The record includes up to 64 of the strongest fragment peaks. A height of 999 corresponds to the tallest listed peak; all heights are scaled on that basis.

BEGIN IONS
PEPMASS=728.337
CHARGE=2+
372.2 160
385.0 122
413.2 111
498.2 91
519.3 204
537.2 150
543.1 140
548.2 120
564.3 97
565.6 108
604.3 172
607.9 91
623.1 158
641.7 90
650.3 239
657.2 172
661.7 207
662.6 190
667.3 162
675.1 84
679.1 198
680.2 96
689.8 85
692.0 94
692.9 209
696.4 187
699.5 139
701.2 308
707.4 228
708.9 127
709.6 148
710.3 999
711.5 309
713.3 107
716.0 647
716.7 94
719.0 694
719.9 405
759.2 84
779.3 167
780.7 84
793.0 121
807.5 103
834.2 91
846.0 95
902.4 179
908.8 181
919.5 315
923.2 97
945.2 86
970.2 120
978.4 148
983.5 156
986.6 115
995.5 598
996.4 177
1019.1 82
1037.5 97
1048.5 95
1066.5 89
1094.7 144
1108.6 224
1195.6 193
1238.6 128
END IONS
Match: MSELSEEIFENK
Certainty: 0.99
Modified residues: none
Monoisotopic mass: 1454.6599 Da
Explained intensity: 30%
Bond coverage: 8 of 11
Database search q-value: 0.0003
Protein match: Uncharacterized protein (KP509_37G060700, A0A8T2Q9V6)
Position in protein: 1531-1542
Order not shown by the fragments: M1-E3, N11-K12
Peak assignments:
719.0	parent-H2O²⁺
995.5	y8
919.5	b8
650.3	y5
1108.6	y9
519.3	y4-H2O
1195.6	b10
996.4	y8 M+1
779.3	y6
372.2	y3-H2O
537.2	y4
978.4	y8-NH3
548.2	b5
1048.5	b9-H2O
1066.5	b9

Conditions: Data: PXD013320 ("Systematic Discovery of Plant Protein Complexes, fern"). The sample under study is from Ceratopteris richardii. Sample details: run type: fraction series; material: frond extract; extract: native extract, size exclusion chromatography. The proteins underwent trypsin digestion. The measurements were made on Orbitrap Fusion. Fragment masses are of low resolution, good to about 0.5 m/z.